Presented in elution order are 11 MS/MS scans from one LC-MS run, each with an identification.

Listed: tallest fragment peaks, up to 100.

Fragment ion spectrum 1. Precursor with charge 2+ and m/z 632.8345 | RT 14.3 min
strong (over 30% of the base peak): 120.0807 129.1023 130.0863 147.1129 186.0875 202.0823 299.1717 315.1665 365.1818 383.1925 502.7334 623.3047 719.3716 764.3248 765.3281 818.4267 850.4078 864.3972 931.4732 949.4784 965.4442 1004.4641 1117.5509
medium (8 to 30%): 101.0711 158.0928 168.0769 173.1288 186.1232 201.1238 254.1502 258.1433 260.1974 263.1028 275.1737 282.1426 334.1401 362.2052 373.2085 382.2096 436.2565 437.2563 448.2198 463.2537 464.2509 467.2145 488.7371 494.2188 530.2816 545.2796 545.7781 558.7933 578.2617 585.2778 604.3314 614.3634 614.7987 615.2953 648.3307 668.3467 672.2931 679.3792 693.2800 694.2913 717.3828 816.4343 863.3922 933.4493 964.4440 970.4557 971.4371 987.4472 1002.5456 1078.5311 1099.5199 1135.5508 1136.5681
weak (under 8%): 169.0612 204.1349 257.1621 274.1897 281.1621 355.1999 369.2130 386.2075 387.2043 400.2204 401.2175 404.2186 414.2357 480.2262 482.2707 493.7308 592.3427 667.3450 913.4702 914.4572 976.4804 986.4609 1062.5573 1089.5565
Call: FGKDHSFNAIK as its M+1 isotope
Estimated probability: 90%
Close rivals: none in contention
Cleavages seen: 9 of 10; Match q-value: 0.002; From protein: GH3 auxin-responsive promoter (Celly_1347, F0RHD3); Organism: Cellulophaga lytica
Peaks accounted for:
  129.1023 y(1)-18
  147.1129 y(1)
  502.7334 b(9)^2
  1004.4641 b(9)
  120.0807 immonium F
  931.4732 y(8)
  130.0863 y(1)-17
  1117.5509 b(10)
  299.1717 int. NAI
  558.7933 y(10)^2
  816.4343 y(7)
  530.2816 y(9)^2
  679.3792 y(6)
  448.2198 b(4)
  260.1974 y(2)
  467.2145 b(8)^2
  494.2188 b(9)-17^2
  585.2778 b(5)
  493.7308 b(9)-18^2
  592.3427 y(5)

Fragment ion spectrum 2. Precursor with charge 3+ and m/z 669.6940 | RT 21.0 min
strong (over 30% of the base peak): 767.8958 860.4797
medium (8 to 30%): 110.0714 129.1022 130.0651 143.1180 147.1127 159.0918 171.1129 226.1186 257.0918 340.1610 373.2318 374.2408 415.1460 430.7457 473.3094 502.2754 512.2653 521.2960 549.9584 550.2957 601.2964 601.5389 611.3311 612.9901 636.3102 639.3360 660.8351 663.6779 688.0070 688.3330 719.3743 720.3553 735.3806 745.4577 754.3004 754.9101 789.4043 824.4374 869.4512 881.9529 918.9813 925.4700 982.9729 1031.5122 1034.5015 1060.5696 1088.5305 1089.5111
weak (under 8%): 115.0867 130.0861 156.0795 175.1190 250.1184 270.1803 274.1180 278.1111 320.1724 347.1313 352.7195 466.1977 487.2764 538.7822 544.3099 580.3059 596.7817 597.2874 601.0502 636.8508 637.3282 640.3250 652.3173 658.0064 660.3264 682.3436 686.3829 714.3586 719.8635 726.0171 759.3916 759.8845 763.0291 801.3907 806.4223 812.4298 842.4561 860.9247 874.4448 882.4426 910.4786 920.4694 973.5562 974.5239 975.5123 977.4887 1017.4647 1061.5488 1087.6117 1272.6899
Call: GLVNDHVANGGLDGSKVNLK
Estimated probability: 99%
Close rivals: none in contention
Cleavages seen: 17 of 19; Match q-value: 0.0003; From protein: 4Fe-4S ferredoxin iron-sulfur binding domain-containing protein (Celly_1857, F0RCI3); Organism: Cellulophaga lytica
Peaks accounted for:
  860.4797 y(8)
  143.1180 a(2)
  129.1022 y(1)-18
  1034.5015 b(11)
  869.4512 y(17)^2
  745.4577 y(7)
  147.1127 y(1)
  918.9813 y(18)^2
  430.7457 y(8)^2
  171.1129 b(2)
  612.9901 y(18)^3
  373.2318 y(7)^2
  735.3806 b(7)
  754.9101 y(15)^2
  110.0714 immonium H
  636.3102 b(6)
  374.2408 y(3)
  473.3094 y(4)
  130.0861 y(1)-17
  544.3099 y(11)^2
  812.4298 y(16)^2
  806.4223 b(8)
  686.3829 y(14)^2
  920.4694 b(9)
  1272.6899 y(13)
  874.4448 b(18)^2
  910.4786 y(18)-17^2
  636.8508 y(13)^2
  1087.6117 y(11)
  860.9247 y(17)-17^2
  977.4887 b(10)
  1017.4647 b(11)-17
  660.3264 b(14)^2
  270.1803 b(3)

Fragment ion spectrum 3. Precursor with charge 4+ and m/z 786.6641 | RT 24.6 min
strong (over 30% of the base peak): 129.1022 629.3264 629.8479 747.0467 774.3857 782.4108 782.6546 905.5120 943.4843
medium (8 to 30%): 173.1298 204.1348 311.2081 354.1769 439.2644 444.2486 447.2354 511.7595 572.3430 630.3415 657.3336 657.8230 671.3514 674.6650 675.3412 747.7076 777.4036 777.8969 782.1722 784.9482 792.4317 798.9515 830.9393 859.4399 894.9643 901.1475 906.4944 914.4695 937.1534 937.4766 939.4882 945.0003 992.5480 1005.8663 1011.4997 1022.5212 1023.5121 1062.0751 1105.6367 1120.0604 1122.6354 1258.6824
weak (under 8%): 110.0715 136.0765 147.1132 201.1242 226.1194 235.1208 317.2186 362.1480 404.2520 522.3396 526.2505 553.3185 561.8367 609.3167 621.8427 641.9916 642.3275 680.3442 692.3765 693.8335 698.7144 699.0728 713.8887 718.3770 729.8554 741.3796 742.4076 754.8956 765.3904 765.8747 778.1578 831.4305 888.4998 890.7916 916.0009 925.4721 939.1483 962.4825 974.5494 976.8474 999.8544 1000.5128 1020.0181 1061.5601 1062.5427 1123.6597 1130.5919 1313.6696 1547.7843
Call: KSIDKGYISLH(ox)PAGIPHGPHPGTYEASIGK
Estimated probability: 90%
Close rivals: none in contention
Cleavages seen: 21 of 29; From protein: Homogentisate 12-dioxygenase (Celly_0865, F0RD10); Organism: Cellulophaga lytica
Peaks accounted for:
  774.3857 y(15)^2
  943.4843 y(19)^2
  782.4108 parent-17^4
  129.1022 y(1)-18
  629.8479 b(11)^2
  905.5120 b(8)
  747.0467 y(22)^3
  629.3264 y(19)^3
  782.6546 parent-17^4 13C
  204.1348 y(2)
  1005.8663 y(29)^3
  1011.4997 y(20)-17^2
  1022.5212 y(10)
  511.7595 y(10)^2
  859.4399 y(17)^2
  657.3336 y(13)^2
  782.1722 parent-18^4
  1120.0604 y(22)^2
  354.1769 int. SLH(ox)
  1258.6824 b(11)
  311.2081 b(3)-18
  572.3430 b(5)
  792.4317 b(7)
  939.4882 y(27)^3 13C
  992.5480 b(9)
  798.9515 b(15)^2
  894.9643 y(18)^2
  444.2486 b(4)
  1105.6367 b(10)
  830.9393 y(16)^2
  173.1298 int. SI-28
  1313.6696 y(13)
  742.4076 b(14)^2
  976.8474 y(28)^3
  765.3904 y(15)-18^2
  110.0715 immonium H
  1020.0181 y(20)^2
  201.1242 int. SI
  1061.5601 b(20)^2
  136.0765 immonium Y
  317.2186 y(3)
  226.1194 int. PAG
  147.1132 y(1)
  404.2520 y(4)
  1547.7843 y(15)
  235.1208 int. PH
  916.0009 b(17)^2
  765.8747 y(15)-17^2
  888.4998 b(8)-17
  999.8544 b(29)^3
  553.3185 b(10)^2
  713.8887 b(13)^2
  974.5494 b(9)-18
  680.3442 y(20)^3
  925.4721 y(9)
  939.1483 y(27)^3

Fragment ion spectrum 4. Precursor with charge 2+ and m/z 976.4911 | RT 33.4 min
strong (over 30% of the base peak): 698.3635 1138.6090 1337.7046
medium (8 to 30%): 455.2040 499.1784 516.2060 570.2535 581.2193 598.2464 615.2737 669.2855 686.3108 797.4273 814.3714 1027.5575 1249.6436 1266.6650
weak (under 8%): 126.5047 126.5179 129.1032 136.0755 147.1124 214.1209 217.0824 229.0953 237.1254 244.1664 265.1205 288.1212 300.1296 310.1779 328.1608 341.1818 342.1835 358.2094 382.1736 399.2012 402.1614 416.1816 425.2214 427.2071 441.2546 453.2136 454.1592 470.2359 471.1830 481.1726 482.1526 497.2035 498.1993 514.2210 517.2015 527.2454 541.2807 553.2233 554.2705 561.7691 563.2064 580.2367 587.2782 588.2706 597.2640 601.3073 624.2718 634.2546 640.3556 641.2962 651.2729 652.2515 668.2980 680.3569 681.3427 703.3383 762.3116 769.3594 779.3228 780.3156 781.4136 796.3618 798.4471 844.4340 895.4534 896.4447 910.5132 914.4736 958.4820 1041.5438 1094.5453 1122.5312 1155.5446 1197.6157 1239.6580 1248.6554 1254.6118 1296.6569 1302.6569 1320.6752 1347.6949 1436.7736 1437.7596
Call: TDANNVAQPMLVPGWNPK
Estimated probability: 99%
Close rivals: none in contention
Cleavages seen: 15 of 17; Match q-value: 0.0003; From protein: Sulfite oxidase (Celly_3002, F0RCT7); Organism: Cellulophaga lytica
Peaks accounted for:
  698.3635 y(6)
  1138.6090 y(10)
  1337.7046 y(12)
  615.2737 b(6)
  598.2464 b(6)-17
  1266.6650 y(11)
  499.1784 b(5)-17
  797.4273 y(7)
  455.2040 int. PGWN
  516.2060 b(5)
  1249.6436 y(11)-17
  669.2855 b(7)-17
  686.3108 b(7)
  814.3714 b(8)
  358.2094 y(3)
  399.2012 int. ANNV
  244.1664 y(2)
  910.5132 y(8)
  587.2782 a(6)
  597.2640 b(6)-18
  402.1614 b(4)
  796.3618 b(8)-18
  681.3427 y(6)-17
  1436.7736 y(13)
  328.1608 int. NNV
  217.0824 b(2)
  668.2980 b(7)-18
  229.0953 int. NN
  300.1296 int. ANN
  342.1835 int. PML
  441.2546 int. PMLV
  1041.5438 y(9)
  601.3073 y(5)
  147.1124 y(1)
  129.1032 y(1)-18
  288.1212 b(3)
  1254.6118 b(12)
  1320.6752 y(12)-17
  498.1993 b(5)-18
  341.1818 y(3)-17
  1155.5446 b(11)
  214.1209 int. NV

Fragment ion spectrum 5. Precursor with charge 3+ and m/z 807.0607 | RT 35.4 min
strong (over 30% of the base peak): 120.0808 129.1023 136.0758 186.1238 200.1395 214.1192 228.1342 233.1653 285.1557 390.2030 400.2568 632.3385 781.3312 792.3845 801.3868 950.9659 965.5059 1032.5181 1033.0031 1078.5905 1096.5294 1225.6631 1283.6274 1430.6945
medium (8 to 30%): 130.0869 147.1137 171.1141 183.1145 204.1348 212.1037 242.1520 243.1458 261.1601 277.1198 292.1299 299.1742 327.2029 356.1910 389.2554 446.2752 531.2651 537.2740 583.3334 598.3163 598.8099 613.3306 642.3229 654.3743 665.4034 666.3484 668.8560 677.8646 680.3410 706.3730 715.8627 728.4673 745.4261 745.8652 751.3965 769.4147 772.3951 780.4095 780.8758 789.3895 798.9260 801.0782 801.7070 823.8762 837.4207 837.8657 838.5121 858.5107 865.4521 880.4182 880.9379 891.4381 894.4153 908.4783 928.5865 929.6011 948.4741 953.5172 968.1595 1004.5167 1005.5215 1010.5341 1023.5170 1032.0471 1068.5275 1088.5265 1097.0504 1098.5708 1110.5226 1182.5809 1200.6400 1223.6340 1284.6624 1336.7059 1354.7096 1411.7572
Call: NLGAYGDGGAIFTNDDALAHTLRG
Estimated probability: 99%
Close rivals: none in contention
Cleavages seen: 13 of 23; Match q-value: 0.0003; From protein: DegT/DnrJ/EryC1/StrS aminotransferase (Celly_1620, F0RAA0); Organism: Cellulophaga lytica
Peaks accounted for:
  200.1395 a(2)
  228.1342 b(2)
  801.3868 parent-17^3
  136.0758 immonium Y
  1430.6945 y(13)
  120.0808 immonium F
  285.1557 b(3)
  1283.6274 y(12)
  1096.5294 y(22)^2
  950.9659 y(19)^2
  1182.5809 y(11)
  583.3334 y(5)
  654.3743 y(6)
  1068.5275 y(10)
  356.1910 b(4)
  715.8627 y(13)^2
  446.2752 y(4)
  953.5172 y(9)
  299.1742 int. GGAI
  772.3951 y(14)^2
  642.3229 y(12)^2
  242.1520 int. LGA
  292.1299 int. GAY
  798.9260 y(15)-18^2

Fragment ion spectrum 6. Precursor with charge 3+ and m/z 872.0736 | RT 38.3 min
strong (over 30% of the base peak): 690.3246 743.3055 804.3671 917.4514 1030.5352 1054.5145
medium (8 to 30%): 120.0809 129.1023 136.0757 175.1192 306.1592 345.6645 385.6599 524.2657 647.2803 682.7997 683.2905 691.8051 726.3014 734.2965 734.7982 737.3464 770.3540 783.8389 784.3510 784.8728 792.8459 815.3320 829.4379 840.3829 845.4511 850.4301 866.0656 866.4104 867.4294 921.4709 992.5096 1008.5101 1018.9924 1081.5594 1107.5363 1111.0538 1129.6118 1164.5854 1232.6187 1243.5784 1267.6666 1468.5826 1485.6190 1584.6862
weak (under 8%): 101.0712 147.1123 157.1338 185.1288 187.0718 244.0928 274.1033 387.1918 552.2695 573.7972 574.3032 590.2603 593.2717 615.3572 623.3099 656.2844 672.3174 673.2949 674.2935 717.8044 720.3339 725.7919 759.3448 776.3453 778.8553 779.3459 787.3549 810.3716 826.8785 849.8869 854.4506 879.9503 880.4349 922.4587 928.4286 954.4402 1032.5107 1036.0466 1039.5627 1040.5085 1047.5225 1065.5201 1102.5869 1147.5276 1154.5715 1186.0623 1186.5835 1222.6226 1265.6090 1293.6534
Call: QDGSYIRFDDNACVLLNPTGEMR
Estimated probability: 90%
Close rivals: none in contention
From protein: Large ribosomal subunit protein uL14 (rplN, F0RF02); Organism: Cellulophaga lytica
Peaks accounted for:
  690.3246 y(6)
  804.3671 y(7)
  917.4514 y(8)
  743.3055 b(13)^2
  1030.5352 y(9)
  792.8459 b(14)^2
  734.7982 b(13)-17^2
  136.0757 immonium Y
  683.2905 b(12)-17^2
  345.6645 y(6)^2
  691.8051 b(12)^2
  734.2965 b(13)-18^2
  866.0656 parent-18^3
  682.7997 b(12)-18^2
  1129.6118 y(10)
  1232.6187 y(11)
  783.8389 b(14)-18^2
  840.3829 b(15)-18^2
  647.2803 b(11)-18^2
  120.0809 immonium F
  175.1192 y(1)
  1468.5826 b(13)-17
  1485.6190 b(13)
  1243.5784 y(22)^2
  306.1592 y(2)
  1584.6862 b(14)
  1186.0623 y(21)^2
  954.4402 b(17)-17^2
  590.2603 b(10)-18^2
  593.2717 y(5)
  244.0928 b(2)
  187.0718 int. GE
  673.2949 y(6)-17
  672.3174 y(6)-18
  1032.5107 y(18)^2
  656.2844 b(11)^2
  101.0712 a(1)

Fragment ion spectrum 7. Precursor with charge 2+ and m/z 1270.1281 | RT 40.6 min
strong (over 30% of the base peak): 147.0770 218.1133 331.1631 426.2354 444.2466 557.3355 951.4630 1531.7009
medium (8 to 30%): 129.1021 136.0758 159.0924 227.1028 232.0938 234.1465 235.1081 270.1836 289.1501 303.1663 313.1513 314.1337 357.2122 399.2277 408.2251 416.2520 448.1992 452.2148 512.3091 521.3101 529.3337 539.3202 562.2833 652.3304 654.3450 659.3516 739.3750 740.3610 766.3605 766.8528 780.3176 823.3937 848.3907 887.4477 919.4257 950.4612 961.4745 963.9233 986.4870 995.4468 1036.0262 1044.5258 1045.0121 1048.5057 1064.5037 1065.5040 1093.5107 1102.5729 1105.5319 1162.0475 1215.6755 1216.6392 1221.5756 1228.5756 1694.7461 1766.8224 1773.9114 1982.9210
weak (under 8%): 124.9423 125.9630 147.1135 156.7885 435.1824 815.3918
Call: SSGVILPEYRLPTETEWEYAAQ
Estimated probability: 90%
Close rivals: none in contention
Cleavages seen: 9 of 21; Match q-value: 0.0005; From protein: Gliding motility-associated lipoprotein GldJ (Celly_2068, F0REB5); Organism: Cellulophaga lytica
Peaks accounted for:
  444.2466 b(5)
  331.1631 b(4)
  218.1133 y(2)
  557.3355 b(6)
  426.2354 b(5)-18
  147.0770 y(1)
  1215.6755 b(11)
  303.1663 a(4)
  1982.9210 y(16)
  416.2520 a(5)
  529.3337 a(6)
  452.2148 y(4)
  539.3202 b(6)-18
  1044.5258 b(18)^2
  136.0758 immonium Y
  232.0938 b(3)
  289.1501 y(3)
  659.3516 int. PEYRL
  313.1513 b(4)-18
  159.0924 immonium W
  270.1836 int. GVI
  1048.5057 y(17)^2
  357.2122 int. SGVI
  235.1081 int. YA
  227.1028 int. PE

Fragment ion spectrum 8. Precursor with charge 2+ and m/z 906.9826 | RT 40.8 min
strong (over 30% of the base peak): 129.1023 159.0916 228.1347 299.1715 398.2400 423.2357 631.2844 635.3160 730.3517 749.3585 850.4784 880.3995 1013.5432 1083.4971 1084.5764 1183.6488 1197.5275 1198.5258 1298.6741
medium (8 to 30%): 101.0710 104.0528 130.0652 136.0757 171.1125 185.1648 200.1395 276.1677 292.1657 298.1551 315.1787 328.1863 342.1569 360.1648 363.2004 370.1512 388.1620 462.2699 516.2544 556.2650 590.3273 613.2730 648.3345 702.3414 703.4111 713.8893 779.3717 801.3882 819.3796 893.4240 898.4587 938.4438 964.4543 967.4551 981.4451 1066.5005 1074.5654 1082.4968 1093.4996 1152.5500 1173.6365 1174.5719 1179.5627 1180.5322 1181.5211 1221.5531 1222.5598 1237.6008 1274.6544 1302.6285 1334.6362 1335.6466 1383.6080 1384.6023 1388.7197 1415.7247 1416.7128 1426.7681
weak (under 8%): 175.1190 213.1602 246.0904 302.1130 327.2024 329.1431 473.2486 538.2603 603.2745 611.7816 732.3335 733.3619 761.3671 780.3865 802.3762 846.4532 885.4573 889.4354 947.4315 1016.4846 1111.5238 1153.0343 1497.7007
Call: NIAVIGAGTMGNGIAHVFA
Estimated probability: 85%
Close rivals: none in contention
Cleavages seen: 7 of 18; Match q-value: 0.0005; From protein: 3-hydroxybutyryl-CoA dehydrogenase (Celly_3277, F0RF77); Organism: Cellulophaga lytica
Peaks accounted for:
  299.1715 b(3)
  228.1347 b(2)
  398.2400 b(4)
  1302.6285 y(14)
  200.1395 a(2)
  898.4587 parent-17^2
  1415.7247 y(15)
  104.0528 immonium M
  1174.5719 y(12)
  885.4573 y(9)
  473.2486 y(4)

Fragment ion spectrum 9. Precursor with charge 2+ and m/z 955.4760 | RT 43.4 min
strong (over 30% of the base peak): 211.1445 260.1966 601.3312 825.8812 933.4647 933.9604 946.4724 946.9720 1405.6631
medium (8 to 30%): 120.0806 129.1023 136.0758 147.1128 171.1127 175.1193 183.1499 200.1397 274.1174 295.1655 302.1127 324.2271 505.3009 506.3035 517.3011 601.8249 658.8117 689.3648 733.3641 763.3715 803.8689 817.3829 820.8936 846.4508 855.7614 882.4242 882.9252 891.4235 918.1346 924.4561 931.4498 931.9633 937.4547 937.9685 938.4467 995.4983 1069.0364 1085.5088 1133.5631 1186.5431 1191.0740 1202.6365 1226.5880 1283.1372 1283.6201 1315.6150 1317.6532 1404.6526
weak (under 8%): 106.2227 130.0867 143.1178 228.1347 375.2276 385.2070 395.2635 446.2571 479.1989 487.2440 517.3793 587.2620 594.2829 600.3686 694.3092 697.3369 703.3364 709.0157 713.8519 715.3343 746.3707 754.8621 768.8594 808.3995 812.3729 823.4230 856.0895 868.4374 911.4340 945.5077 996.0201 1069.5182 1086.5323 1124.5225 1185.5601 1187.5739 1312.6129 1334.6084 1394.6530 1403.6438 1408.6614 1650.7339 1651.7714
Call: GLVDVNTVEVLTDAADIK, carrying a calcium ion in place of two protons (+37.947 Da) at an undetermined site
Estimated probability: 90%
Close rivals: none in contention
From protein: Cytochrome c class I (Celly_2052, F0RE99); Organism: Cellulophaga lytica
Peaks accounted for:
  946.9720 parent-17^2
  946.4724 parent-18^2
  260.1966 y(2)
  517.3011 y(5)
  129.1023 y(1)-18
  147.1128 y(1)
  171.1127 b(2)
  763.3715 y(14)^2
  733.3641 y(7)
  846.4508 y(8)
  820.8936 y(15)^2
  143.1178 a(2)
  1650.7339 b(16)
  385.2070 b(4)
  375.2276 y(3)
  713.8519 y(13)^2
  1408.6614 y(13)-18
  446.2571 y(4)
  1312.6129 y(12)
  754.8621 y(14)-17^2
  945.5077 y(9)
  812.3729 y(15)-17^2
  130.0867 y(1)-17

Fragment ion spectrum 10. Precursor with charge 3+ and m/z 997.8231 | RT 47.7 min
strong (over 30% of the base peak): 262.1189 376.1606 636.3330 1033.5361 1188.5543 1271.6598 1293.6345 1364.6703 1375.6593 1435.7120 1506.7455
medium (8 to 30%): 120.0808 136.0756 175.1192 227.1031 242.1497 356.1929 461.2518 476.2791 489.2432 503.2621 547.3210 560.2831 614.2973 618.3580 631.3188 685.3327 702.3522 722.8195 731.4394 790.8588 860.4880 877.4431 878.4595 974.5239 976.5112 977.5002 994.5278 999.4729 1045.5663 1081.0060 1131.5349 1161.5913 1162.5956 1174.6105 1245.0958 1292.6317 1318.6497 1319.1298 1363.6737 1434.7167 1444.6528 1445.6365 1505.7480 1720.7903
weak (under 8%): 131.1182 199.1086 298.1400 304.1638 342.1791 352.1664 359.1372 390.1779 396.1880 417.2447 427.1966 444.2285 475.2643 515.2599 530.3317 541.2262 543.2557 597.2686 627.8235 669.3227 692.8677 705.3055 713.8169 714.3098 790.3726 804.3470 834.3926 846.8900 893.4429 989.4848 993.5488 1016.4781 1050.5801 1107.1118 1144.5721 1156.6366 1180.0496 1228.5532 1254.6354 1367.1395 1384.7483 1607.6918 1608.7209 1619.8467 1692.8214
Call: IQNFINTYPDSEYLPEANEIAASLTR plus a sodium ion in place of a proton (+21.982 Da), site not determined
Estimated probability: 90%
Close rivals: none in contention
From protein: Outer membrane assembly lipoprotein YfiO (Celly_3293, F0RF93); Organism: Cellulophaga lytica
Peaks accounted for:
  1271.6598 y(12)
  636.3330 y(12)^2
  1188.5543 y(21)^2
  262.1189 int. NF
  1375.6593 y(24)^2
  1245.0958 y(22)^2
  999.4729 y(18)^2
  242.1497 b(2)
  618.3580 y(6)
  136.0756 immonium Y
  1045.5663 y(10)
  731.4394 y(7)
  974.5239 y(9)
  120.0808 immonium F
  1444.6528 b(12)
  356.1929 b(3)
  1081.0060 y(19)^2
  1318.6497 y(23)^2
  489.2432 int. NFIN
  1131.5349 y(20)^2
  503.2621 b(4)
  547.3210 y(5)
  1720.7903 b(14)
  175.1192 y(1)
  227.1031 int. PE
  860.4880 y(8)
  1174.6105 y(11)
  476.2791 y(4)
  1607.6918 b(13)
  627.8235 y(12)-17^2
  298.1400 int. PEA
  1367.1395 y(24)-17^2
  541.2262 int. PEANE
  893.4429 y(16)^2
  1254.6354 y(12)-17
  1384.7483 y(13)
  1180.0496 y(21)-17^2
  390.1779 int. QNF
  199.1086 int. PE-28
  475.2643 a(4)
  692.8677 y(13)^2

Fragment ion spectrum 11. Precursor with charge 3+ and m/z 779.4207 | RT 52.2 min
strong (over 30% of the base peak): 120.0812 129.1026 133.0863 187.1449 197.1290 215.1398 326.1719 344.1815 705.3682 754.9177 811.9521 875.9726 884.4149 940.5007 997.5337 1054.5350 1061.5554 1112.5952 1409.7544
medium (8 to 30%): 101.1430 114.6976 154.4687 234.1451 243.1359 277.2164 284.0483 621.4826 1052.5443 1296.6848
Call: LTELEELVINKGLSFGMDLSK
Estimated probability: 99%
Close rivals: none in contention
Cleavages seen: 10 of 20; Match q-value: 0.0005; From protein: DNA-directed RNA polymerase subunit alpha (rpoA, F0RF18); Organism: Cellulophaga lytica
Peaks accounted for:
  187.1449 a(2)
  940.5007 y(17)^2
  215.1398 b(2)
  197.1290 b(2)-18
  1061.5554 y(19)^2
  1054.5350 y(10)
  884.4149 y(8)
  344.1815 b(3)
  705.3682 y(13)^2
  129.1026 y(1)-18
  326.1719 b(3)-18
  1409.7544 y(13)
  120.0812 immonium F
  754.9177 y(14)^2
  875.9726 y(16)^2
  1052.5443 y(19)-18^2
  234.1451 y(2)
  1296.6848 y(12)
  243.1359 int. EL

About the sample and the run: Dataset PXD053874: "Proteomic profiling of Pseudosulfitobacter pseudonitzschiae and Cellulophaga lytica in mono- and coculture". Organisms in this study: Cellulophaga lytica and Pseudosulfitobacter pseudonitzschiae. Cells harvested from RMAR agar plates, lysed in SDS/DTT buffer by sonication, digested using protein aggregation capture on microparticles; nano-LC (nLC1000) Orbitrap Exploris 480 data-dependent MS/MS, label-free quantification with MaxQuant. enzyme=trypsin. Acquisition details: instrument Orbitrap Exploris 480, fragmentation HCD.